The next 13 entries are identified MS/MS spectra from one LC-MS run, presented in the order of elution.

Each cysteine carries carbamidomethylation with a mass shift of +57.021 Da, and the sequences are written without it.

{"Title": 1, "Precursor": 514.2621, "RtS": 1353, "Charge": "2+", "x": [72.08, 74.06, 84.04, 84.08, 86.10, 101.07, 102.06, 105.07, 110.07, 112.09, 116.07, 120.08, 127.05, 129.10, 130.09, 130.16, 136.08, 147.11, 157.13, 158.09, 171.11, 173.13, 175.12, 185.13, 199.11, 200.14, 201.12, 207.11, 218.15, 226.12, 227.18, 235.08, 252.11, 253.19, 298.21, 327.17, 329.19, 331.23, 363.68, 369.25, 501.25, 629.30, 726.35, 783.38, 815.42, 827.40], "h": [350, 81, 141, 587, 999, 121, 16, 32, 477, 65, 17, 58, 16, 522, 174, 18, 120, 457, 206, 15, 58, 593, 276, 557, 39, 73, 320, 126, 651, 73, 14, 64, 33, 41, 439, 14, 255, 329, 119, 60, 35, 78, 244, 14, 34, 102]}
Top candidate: TVTPQGDGPR 0.99
Elemental formula: C42H70N14O16; Error: +0.2 ppm; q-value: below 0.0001
Fragment matches: imm V (72.08) | a1+ (74.06) | imm Q-NH3 (84.04) | imm Q (101.07) | imm R-NH3 (112.09) | y1-NH3+ (158.09) | a2+ (173.13) | y1+ (175.12) | b2+ (201.12) | y3+ (329.19) | y7++ (363.68) | y5+ (501.25) | y6+ (629.30) | y7+ (726.35) | y8+ (827.40)

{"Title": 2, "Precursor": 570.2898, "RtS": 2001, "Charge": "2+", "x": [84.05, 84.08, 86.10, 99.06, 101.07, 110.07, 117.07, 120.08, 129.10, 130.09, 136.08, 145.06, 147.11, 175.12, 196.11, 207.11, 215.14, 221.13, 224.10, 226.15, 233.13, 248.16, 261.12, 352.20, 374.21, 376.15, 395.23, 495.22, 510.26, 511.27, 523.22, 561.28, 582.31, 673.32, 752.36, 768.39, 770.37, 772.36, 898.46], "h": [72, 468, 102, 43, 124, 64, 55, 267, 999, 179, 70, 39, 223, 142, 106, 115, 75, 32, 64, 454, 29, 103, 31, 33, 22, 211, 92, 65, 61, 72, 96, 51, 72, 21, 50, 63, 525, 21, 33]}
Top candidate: GSPKPYDFTK 0.99
Elemental formula: C53H78N12O16; Error: -0.7 ppm; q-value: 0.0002
Fragment matches: imm K-NH3 (84.08) | a2+ (117.07) | imm F (120.08) | y1-H2O+ (129.10) | y1-NH3+ (130.09) | imm Y (136.08) | b2+ (145.06) | y1+ (147.11) | b3-H2O+ (224.10) | y2+ (248.16) | b4-H2O+ (352.20) | internal-PYD (376.15) | y3+ (395.23) | y4+ (510.26) | internal-PYDF (523.22) | precursor-H2O++ (561.28) | y5+ (673.32) | y6-H2O+ (752.36) | y6+ (770.37) | y7+ (898.46)

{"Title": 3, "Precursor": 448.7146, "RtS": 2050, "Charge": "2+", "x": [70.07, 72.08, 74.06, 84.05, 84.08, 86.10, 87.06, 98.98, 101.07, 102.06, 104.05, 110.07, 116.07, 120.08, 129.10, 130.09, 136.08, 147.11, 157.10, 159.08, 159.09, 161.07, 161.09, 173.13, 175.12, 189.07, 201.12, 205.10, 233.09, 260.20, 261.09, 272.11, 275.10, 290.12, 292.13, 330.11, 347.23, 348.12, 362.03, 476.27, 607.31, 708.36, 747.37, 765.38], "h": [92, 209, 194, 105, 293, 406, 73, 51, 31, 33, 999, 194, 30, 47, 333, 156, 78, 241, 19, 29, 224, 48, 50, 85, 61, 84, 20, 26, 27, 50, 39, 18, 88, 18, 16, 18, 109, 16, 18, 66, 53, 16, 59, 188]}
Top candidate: MGTMESLK 0.99
Elemental formula: C36H65N9O13S2; Error: +0.4 ppm; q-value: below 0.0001
Fragment matches: imm T (74.06) | imm E-H2O (84.05) | imm K-NH3 (84.08) | imm L/I (86.10) | imm E (102.06) | imm M (104.05) | y1-H2O+ (129.10) | y1-NH3+ (130.09) | y1+ (147.11) | internal-GT (159.08) | a2+ (161.07) | internal-SL-CO (173.13) | b2+ (189.07) | internal-SL (201.12) | internal-TM-CO (205.10) | internal-TM (233.09) | y2+ (260.20) | internal-ME (261.09) | b3-H2O+ (272.11) | b3+ (290.12) | internal-MES-H2O (330.11) | y3+ (347.23) | internal-MES (348.12) | y4+ (476.27) | y5+ (607.31) | y6+ (708.36) | y7-H2O+ (747.37) | y7+ (765.38)

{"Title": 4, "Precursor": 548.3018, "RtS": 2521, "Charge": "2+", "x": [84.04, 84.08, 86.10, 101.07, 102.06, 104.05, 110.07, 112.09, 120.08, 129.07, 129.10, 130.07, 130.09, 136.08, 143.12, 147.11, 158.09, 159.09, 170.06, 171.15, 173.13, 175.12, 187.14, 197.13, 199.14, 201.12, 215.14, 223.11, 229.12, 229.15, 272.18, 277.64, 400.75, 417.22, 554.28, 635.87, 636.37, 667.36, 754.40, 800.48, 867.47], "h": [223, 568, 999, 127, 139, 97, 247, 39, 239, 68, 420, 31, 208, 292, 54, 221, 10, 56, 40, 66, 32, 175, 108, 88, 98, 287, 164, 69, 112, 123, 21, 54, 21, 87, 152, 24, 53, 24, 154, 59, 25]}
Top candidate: DLISIHAGNR 0.90
Elemental formula: C46H78N16O15; Error: +5.3 ppm; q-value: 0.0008
Fragment matches: imm L/I (86.10) | imm H (110.07) | imm R-NH3 (112.09) | y1-NH3+ (158.09) | y1+ (175.12) | a2+ (201.12) | b2+ (229.12) | y5++ (277.64) | y4+ (417.22) | y5+ (554.28) | y6+ (667.36) | y7+ (754.40) | y8+ (867.47)

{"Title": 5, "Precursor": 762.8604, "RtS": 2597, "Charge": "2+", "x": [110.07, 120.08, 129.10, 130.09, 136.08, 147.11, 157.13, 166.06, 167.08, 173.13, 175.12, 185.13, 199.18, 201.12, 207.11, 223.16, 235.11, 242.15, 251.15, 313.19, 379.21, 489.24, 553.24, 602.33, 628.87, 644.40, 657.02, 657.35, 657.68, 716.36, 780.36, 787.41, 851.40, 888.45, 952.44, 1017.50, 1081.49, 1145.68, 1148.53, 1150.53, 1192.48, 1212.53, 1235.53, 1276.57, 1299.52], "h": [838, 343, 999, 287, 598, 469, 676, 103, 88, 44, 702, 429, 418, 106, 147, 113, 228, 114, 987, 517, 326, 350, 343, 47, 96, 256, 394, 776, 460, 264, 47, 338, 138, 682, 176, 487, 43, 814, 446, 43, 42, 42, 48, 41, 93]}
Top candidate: ALQMETANISSGM[Oxidation]R 0.99
Elemental formula: C60H105N19O23S2; Error: -0.6 ppm; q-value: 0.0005
Fragment matches: a2+ (157.13) | y1+ (175.12) | b2+ (185.13) | b3+ (313.19) | y5-CH4SO+ (489.24) | y5+ (553.24) | y6-CH4SO+ (602.33) | y7-CH4SO+ (716.36) | y7+ (780.36) | y8-CH4SO+ (787.41) | y8+ (851.40) | y9-CH4SO+ (888.45) | y9+ (952.44) | y10-CH4SO+ (1017.50) | y10+ (1081.49) | y11-CH4SO+ (1148.53) | y11+ (1212.53)

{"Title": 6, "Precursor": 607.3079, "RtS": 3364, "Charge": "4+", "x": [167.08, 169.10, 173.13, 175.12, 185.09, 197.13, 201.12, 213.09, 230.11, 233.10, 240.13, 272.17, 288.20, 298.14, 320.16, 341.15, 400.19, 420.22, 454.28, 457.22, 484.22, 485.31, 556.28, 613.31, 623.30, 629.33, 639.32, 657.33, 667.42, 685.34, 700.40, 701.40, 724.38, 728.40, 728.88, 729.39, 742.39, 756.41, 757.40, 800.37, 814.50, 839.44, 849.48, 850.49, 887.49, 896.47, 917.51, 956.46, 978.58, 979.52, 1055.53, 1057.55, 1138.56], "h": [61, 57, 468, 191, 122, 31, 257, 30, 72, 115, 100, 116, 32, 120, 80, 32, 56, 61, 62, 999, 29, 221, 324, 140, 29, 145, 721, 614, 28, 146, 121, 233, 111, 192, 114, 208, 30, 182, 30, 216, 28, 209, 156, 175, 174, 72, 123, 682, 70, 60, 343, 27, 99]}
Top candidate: RGGADVTVASVETQVGVDACHGIK 0.90
Elemental formula: C100H168N32O36S; Error: +0.2 ppm; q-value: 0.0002
Fragment matches: internal-VT-CO (173.13) | internal-VT (201.12) | internal-TQ (230.11) | b7-H2O++ (320.16) | y4+ (454.28) | b5+ (457.22) | b6+ (556.28) | b13-H2O++ (613.31) | a7+ (629.33) | b7-H2O+ (639.32) | b7+ (657.33) | y6+ (685.34) | b8+ (756.41) | y7+ (800.37) | b10-H2O+ (896.47) | y9+ (956.46) | y10+ (1055.53)

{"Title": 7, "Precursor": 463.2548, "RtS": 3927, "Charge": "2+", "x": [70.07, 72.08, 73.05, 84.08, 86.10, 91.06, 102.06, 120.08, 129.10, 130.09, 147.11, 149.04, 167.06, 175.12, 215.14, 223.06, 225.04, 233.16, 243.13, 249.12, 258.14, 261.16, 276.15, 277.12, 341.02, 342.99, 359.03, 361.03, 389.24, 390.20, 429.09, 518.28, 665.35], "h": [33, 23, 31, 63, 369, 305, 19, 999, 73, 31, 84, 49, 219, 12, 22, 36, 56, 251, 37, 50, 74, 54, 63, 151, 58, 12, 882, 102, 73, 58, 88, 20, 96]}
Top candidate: FLFELEK 0.99
Elemental formula: C46H68N8O12; Error: -0.7 ppm; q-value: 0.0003
Fragment matches: imm K-NH3 (84.08) | imm L/I (86.10) | imm E (102.06) | imm F (120.08) | y1-H2O+ (129.10) | y1-NH3+ (130.09) | y1+ (147.11) | internal-EL-CO (215.14) | a2+ (233.16) | internal-EL (243.13) | internal-FE-CO (249.12) | y2-H2O+ (258.14) | b2+ (261.16) | y2+ (276.15) | internal-FE (277.12) | y3+ (389.24) | internal-LFE (390.20) | y4+ (518.28) | y5+ (665.35)

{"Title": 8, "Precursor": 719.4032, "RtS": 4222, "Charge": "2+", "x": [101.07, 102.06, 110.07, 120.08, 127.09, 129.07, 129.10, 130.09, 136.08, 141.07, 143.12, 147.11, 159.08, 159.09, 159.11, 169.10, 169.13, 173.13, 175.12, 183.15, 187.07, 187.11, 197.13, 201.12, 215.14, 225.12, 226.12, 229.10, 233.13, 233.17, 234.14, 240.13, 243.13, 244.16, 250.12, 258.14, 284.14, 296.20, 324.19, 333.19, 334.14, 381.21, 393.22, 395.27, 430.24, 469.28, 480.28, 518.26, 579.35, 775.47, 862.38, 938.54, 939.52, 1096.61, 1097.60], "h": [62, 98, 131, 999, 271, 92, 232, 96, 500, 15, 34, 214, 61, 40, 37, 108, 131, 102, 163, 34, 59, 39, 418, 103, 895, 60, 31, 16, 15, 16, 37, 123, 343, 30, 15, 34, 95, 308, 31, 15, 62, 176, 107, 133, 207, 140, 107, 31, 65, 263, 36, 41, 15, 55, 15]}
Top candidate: EIVSAYPVVVFSK 0.99
Elemental formula: C69H108N14O19; Error: +0.2 ppm; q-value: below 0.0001
Fragment matches: a1+ (102.06) | imm F (120.08) | y1-H2O+ (129.10) | y1-NH3+ (130.09) | imm Y (136.08) | internal-SA-H2O (141.07) | y1+ (147.11) | internal-SA (159.08) | internal-VS-CO (159.11) | internal-VS-H2O (169.10) | internal-PV-CO (169.13) | internal-VS (187.11) | internal-PV (197.13) | a2+ (215.14) | b2-H2O+ (225.12) | y2+ (234.14) | internal-VSA-H2O (240.13) | b2+ (243.13) | internal-VSA (258.14) | internal-PVV (296.20) | b3-H2O+ (324.19) | y3+ (381.21) | internal-PVVV (395.27) | y4+ (480.28) | y5+ (579.35) | y7+ (775.47) | y8+ (938.54) | y10+ (1096.61)

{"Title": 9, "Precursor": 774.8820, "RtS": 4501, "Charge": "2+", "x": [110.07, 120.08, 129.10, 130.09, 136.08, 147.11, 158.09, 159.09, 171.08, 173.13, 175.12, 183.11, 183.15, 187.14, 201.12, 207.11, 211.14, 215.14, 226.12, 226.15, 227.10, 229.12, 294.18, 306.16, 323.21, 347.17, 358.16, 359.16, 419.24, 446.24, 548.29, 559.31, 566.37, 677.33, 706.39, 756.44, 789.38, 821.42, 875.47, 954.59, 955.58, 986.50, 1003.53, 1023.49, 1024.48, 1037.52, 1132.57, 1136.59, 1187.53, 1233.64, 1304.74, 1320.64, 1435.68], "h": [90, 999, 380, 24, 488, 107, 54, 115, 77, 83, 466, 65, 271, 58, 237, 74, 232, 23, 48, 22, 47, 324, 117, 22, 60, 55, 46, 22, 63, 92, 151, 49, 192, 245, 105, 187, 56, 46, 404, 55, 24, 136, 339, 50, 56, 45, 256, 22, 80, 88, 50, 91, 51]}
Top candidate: LDSTEQVVEEIMR 0.99
Elemental formula: C64H109N17O25S; Error: -0.4 ppm; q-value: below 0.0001
Fragment matches: y1-NH3+ (158.09) | y1+ (175.12) | a2+ (201.12) | b2+ (229.12) | y2+ (306.16) | internal-VEE (358.16) | internal-TEQ (359.16) | y3+ (419.24) | y4+ (548.29) | y5+ (677.33) | y7+ (875.47) | y8-NH3+ (986.50) | y8+ (1003.53) | y9+ (1132.57) | y10+ (1233.64) | y11+ (1320.64) | y12+ (1435.68)

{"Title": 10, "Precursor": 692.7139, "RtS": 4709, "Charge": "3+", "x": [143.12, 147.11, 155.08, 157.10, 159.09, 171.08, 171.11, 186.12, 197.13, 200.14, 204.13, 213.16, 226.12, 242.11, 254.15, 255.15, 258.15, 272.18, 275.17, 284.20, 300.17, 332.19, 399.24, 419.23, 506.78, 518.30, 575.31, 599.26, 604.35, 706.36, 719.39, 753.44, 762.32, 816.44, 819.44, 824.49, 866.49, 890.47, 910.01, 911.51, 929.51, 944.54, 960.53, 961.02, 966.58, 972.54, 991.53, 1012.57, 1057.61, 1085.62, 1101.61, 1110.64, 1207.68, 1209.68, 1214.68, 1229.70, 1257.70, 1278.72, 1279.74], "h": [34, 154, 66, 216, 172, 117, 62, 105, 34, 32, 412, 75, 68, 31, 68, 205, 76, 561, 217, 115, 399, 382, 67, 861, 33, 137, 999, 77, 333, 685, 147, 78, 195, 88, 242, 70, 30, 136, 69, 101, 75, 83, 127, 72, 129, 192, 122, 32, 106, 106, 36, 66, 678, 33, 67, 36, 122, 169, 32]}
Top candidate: GVTSAFRPGVLTALMGVSGAGK 0.99
Elemental formula: C91H154N26O27S; Error: +0.1 ppm; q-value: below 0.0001
Fragment matches: y1+ (147.11) | internal-PG (155.08) | b2+ (157.10) | y2-H2O+ (186.12) | y2+ (204.13) | internal-VL (213.16) | internal-PGV (254.15) | b3+ (258.15) | y3+ (275.17) | y4+ (332.19) | y5+ (419.23) | y6+ (518.30) | y7+ (575.31) | y8+ (706.36) | b7+ (719.39) | b8+ (816.44) | y9+ (819.44) | y18++ (866.49) | y10+ (890.47) | y19++ (910.01) | a10+ (944.54) | y20++ (960.53) | b10+ (972.54) | y11+ (991.53) | b11+ (1085.62) | a13+ (1229.70) | b13+ (1257.70)

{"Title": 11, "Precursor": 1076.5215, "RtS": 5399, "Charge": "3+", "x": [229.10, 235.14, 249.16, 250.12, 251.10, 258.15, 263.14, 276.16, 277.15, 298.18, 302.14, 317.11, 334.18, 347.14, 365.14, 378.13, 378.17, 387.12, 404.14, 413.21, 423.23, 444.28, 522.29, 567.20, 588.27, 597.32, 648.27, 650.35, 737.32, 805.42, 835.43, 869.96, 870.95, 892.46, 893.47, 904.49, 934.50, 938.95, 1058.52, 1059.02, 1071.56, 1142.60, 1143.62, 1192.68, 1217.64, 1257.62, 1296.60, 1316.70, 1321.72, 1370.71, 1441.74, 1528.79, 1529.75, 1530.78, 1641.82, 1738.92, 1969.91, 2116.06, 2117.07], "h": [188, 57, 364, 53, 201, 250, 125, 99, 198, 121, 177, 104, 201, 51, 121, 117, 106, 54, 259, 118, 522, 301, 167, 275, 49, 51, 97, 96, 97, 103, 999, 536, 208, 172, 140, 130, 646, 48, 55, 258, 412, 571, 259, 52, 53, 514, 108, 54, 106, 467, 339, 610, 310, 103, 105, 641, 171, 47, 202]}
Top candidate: AVYSNSDVYIFDDPLSALDAHVGQQVFEK 0.99
Elemental formula: C146H215N35O48; Error: -1.0 ppm; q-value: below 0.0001
Fragment matches: internal-VY-CO (235.14) | internal-YI-CO (249.16) | internal-YS (251.10) | y2-H2O+ (258.15) | internal-VY (263.14) | y2+ (276.16) | internal-YI (277.15) | internal-PLS (298.18) | internal-NSD (317.11) | b3+ (334.18) | internal-YSN-H2O (347.14) | internal-YSN (365.14) | internal-FDD (378.13) | internal-DVY (378.17) | internal-SNSD (404.14) | y3+ (423.23) | y4+ (522.29) | internal-PLSALD (597.32) | y5+ (650.35) | b7+ (737.32) | y7+ (835.43) | y16++ (869.96) | y8+ (934.50) | y19++ (1058.52) | y9+ (1071.56) | y10+ (1142.60) | y11+ (1257.62) | y12+ (1370.71) | y13+ (1441.74) | y14+ (1528.79) | y16+ (1738.92) | y19+ (2116.06)

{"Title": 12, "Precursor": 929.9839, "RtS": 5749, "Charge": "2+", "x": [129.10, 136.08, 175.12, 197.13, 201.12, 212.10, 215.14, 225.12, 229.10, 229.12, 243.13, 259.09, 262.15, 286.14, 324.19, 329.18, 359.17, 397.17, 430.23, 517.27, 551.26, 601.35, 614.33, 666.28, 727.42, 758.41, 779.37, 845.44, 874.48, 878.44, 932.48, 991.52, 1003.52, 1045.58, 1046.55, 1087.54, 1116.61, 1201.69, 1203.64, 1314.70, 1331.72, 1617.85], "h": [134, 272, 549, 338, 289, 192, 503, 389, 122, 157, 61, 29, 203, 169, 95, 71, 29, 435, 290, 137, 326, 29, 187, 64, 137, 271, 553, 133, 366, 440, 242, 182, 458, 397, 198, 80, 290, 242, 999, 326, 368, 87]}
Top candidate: ELGDLQSLEFLYLYR 0.99
Elemental formula: C87H131N19O26; Error: +1.1 ppm; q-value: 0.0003
Fragment matches: imm Y (136.08) | y1+ (175.12) | internal-SL (201.12) | a2+ (215.14) | b2-H2O+ (225.12) | internal-DL (229.12) | b2+ (243.13) | internal-LGD (286.14) | internal-LQS (329.18) | b4-H2O+ (397.17) | y4+ (614.33) | y5+ (727.42) | y6+ (874.48) | y7+ (1003.52) | y8+ (1116.61) | y9+ (1203.64) | y10+ (1331.72)

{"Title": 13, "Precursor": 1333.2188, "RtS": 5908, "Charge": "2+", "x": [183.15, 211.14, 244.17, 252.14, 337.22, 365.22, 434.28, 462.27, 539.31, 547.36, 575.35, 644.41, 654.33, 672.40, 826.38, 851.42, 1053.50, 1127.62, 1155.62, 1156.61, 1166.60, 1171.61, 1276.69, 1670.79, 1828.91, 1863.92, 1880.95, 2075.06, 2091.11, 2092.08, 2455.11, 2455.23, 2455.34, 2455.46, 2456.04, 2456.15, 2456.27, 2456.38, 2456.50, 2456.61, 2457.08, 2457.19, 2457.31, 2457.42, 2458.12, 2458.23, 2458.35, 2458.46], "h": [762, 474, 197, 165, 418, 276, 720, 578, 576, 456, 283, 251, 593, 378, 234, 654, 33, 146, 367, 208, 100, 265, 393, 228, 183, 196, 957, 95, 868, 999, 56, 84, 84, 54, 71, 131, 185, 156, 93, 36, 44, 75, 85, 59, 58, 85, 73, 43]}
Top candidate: LPPGPIPIPIFGNWLQVGDDLNHR 0.99
Elemental formula: C125H189N33O32; Error: +2.0 ppm; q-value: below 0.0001
Fragment matches: a2+ (183.15) | b2+ (211.14) | internal-PPG (252.14) | a4+ (337.22) | b4+ (365.22) | a5+ (434.28) | b5+ (462.27) | y4+ (539.31) | a6+ (547.36) | b6+ (575.35) | a7+ (644.41) | y5+ (654.33) | b7+ (672.40) | y7+ (826.38) | y9+ (1053.50) | y10+ (1166.60) | y23++ (1276.69) | y14+ (1670.79) | y16-NH3+ (1863.92) | y16+ (1880.95) | y18+ (2091.11)

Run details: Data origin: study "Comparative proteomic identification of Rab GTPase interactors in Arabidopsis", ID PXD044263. Taxon: Arabidopsis thaliana. Experimental condition: strain: Col-0; material: roots; treatment: naphthyl acetic acid; dose: 5 µM; time: 3 days after treatment (17 days growth); medium: 0.3x Murashige and Skoog, 1% sucrose, liquid; extract: anti-GFP co-immunoprecipitation of crosslinked microsomes. The peptides result from digestion with trypsin. Data acquired on Q Exactive.